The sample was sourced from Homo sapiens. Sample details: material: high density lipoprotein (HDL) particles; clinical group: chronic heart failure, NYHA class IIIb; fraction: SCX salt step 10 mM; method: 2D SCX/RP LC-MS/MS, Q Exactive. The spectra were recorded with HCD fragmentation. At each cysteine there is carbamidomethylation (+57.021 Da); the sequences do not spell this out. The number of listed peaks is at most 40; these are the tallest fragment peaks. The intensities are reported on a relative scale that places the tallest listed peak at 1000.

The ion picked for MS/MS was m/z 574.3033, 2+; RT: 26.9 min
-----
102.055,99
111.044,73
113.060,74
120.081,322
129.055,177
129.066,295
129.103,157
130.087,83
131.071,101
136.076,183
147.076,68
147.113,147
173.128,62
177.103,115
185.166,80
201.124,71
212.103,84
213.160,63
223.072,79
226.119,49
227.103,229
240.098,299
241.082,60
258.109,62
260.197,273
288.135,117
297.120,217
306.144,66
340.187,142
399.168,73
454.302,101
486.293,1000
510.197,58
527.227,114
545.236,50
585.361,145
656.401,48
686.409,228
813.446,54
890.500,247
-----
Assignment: EQGFTVPEIK 0.99
Elemental formula: C52H82N12O17
Monoisotopic mass: 1146.5921 Da
Intensity explained: 68%
Cleavages seen: 6 of 9
Protein: Apolipoprotein B-100 (APOB, P04114)
Neutral mass: 1146.592 Da
Residues the ladder does not order: E1-Q2, G3-F4, P7-E8
Assignments:
y1	147.113
y2	260.197
y4	486.293
y5	585.361
y6	686.409
y8	890.500
b2	258.109
y1-H2O	129.103
y1-NH3	130.087
b2-H2O	240.098
b2-NH3	241.082
b3-H2O	297.120
b5-H2O	545.236
a1	102.055
int TV-CO	173.128
int TV	201.124
int PE	227.103
int GFT-H2O	288.135
int GFT	306.144
int PEI	340.187
imm F	120.081